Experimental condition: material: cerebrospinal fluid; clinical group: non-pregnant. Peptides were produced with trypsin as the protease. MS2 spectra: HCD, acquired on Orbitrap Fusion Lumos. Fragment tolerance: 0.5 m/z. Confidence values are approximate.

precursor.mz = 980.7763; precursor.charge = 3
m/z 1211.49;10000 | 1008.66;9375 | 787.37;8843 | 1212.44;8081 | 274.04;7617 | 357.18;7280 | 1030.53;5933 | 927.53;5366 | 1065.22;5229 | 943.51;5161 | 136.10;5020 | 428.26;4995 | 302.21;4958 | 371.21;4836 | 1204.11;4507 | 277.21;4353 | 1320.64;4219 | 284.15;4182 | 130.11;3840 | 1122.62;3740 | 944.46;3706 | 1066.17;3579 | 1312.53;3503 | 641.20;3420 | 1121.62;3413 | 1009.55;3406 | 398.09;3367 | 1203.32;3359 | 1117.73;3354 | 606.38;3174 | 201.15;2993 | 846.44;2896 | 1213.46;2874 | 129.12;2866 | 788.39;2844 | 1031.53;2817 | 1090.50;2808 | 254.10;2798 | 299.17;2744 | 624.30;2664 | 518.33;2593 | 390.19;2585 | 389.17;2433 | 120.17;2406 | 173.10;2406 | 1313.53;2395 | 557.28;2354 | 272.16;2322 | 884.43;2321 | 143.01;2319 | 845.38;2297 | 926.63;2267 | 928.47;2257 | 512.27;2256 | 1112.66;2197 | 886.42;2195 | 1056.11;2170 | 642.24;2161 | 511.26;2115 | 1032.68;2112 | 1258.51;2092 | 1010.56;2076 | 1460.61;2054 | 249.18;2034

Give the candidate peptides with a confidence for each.
DWSFYLLYYTEFTPTEKDEYACR - almost certain

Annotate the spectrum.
[(120.17, "F immonium"), (136.10, "Y immonium"), (274.04, "a2"), (284.15, "b2-H2O"), (302.21, "b2"), (389.17, "b3"), (512.27, "y4"), (606.38, "y10^2+"), (624.30, "y5-NH3"), (641.20, "y5"), (845.38, "y14^2+"), (884.43, "y7"), (926.63, "y15^2+"), (1008.66, "y16^2+"), (1056.11, "y17-H2O^2+"), (1065.22, "y17^2+"), (1112.66, "y18-H2O^2+"), (1121.62, "y18^2+"), (1203.32, "y19^2+"), (1211.49, "y10"), (1212.44, "y10 iso1"), (1312.53, "y11"), (1313.53, "y11 iso1")]

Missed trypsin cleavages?
Yes: after K17 (1 in all).